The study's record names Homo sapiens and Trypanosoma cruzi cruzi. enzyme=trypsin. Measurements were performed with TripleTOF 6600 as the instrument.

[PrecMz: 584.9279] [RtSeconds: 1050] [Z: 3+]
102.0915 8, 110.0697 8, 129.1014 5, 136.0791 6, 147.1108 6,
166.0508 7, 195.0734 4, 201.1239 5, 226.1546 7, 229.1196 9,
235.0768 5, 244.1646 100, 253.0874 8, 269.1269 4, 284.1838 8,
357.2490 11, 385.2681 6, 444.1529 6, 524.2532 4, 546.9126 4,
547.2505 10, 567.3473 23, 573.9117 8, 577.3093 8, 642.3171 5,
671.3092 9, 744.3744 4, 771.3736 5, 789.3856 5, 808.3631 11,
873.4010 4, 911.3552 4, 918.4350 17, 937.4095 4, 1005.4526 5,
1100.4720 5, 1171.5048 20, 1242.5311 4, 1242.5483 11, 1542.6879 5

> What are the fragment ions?
mz,ion
147.11,y1 +K
671.31,y5
808.36,y6 +H
937.41,y7 +E
1100.47,y8 +Y
1171.50,y9 +A
1242.55,y10 +A
546.91,y14+++
269.13,b3 +NPG
129.10,y1-H2O
195.07,b2-NH3
110.07,immonium H

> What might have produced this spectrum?
NPGNQAAYEHFETM[Oxidation]K (high, 99%)